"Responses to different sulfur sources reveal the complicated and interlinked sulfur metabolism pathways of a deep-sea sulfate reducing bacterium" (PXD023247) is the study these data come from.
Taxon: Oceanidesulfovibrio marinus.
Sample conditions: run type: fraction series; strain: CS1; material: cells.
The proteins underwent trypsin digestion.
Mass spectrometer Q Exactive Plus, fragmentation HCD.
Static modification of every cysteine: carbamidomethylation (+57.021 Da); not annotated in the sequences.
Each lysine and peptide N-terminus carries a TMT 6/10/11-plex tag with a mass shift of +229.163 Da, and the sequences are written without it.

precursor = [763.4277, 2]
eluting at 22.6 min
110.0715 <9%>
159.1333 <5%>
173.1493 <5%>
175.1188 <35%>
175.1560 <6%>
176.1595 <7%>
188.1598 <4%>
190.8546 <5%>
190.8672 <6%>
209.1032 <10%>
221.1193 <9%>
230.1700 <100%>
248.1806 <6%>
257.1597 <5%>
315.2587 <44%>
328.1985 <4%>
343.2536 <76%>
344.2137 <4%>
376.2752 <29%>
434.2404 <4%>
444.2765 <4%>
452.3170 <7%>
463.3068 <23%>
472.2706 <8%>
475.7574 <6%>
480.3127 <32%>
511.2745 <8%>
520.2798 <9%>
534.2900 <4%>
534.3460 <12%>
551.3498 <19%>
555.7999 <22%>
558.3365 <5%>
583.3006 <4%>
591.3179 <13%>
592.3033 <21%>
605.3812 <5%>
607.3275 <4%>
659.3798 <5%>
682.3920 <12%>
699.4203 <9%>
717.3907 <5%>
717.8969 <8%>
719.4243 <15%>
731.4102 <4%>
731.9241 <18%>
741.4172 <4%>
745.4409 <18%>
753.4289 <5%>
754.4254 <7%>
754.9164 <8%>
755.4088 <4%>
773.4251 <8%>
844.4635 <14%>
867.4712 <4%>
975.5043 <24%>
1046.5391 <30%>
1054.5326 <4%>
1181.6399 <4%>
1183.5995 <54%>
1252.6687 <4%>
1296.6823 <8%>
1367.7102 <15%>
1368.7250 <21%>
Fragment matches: [(175.1188, "y1"), (558.3365, "y6"), (659.3798, "y7"), (773.4251, "y8"), (844.4635, "y9"), (975.5043, "y10"), (1046.5391, "y11"), (1183.5995, "y12"), (592.3033, "y12^2+"), (343.2536, "b1"), (480.3127, "b2"), (551.3498, "b3"), (682.3920, "b4"), (753.4289, "b5"), (867.4712, "b6"), (434.2404, "b6^2+"), (520.2798, "b8^2+"), (555.7999, "b9^2+"), (1181.6399, "b10"), (591.3179, "b10^2+"), (1252.6687, "b11"), (257.1597, "y2-NH3"), (328.1985, "y3-NH3"), (755.4088, "y8-H2O"), (583.3006, "y12-H2O^2+"), (475.7574, "b7-H2O^2+"), (511.2745, "b8-H2O^2+"), (315.2587, "a1"), (452.3170, "a2"), (754.4254, "precursor-H2O^2+"), (754.9164, "precursor-NH3^2+"), (209.1032, "internal HA"), (110.0715, "Imm-H"), (230.1700, "cleaved tag")]
Potential peptides:
1) IHAMANTAAAAVR (very strong, 99%)
Elemental formula: C62[13C]4H113N20[15N]O18S; Precursor error: +0.7 ppm; Cleavages seen: 12 of 12; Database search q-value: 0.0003; Residues the ladder does not order: none